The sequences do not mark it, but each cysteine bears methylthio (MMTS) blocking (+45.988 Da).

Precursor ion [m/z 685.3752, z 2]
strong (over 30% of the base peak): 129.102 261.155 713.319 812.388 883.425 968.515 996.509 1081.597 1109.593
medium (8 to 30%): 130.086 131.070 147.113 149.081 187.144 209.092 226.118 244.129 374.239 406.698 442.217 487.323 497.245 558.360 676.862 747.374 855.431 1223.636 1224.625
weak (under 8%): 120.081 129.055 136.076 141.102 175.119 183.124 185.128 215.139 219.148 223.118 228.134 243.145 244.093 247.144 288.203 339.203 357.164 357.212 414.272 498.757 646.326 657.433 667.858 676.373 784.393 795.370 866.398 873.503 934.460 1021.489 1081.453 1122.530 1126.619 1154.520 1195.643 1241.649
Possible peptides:
- [+26.0157]-RAQDSEVALLNK: medium, 65%
- none of these: very low, 35%
Precursor neutral mass: 1368.736 Da
Ion assignments:
y(1)-H2O: 129.102
y(1)-NH3: 130.086
y(1): 147.113
b(1): 183.124
int. AL: 185.128
int. LN: 228.134
y(2)-H2O: 243.145
int. QD: 244.093
y(2)-NH3: 244.129
y(2): 261.155
b(6)++: 357.164
y(3)-NH3: 357.212
y(3): 374.239
b(7)++: 406.698
b(8)++: 442.217
y(4): 487.323
b(4): 497.245
b(9)++: 498.757
y(5): 558.360
y(6): 657.433
precursor-H2O++: 676.373
precursor-NH3++: 676.862
b(6): 713.319
a(7): 784.393
b(7)-NH3: 795.370
b(7): 812.388
a(8): 855.431
b(8)-NH3: 866.398
y(8): 873.503
b(8): 883.425
a(9): 968.515
b(9): 996.509
a(10): 1081.597
b(10): 1109.593
a(11): 1195.643
b(11): 1223.636

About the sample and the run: The sample is from Marchantia polymorpha. Proteins were subjected to digestion with trypsin. The spectra come from Orbitrap Exploris 480, and fragmentation was by HCD.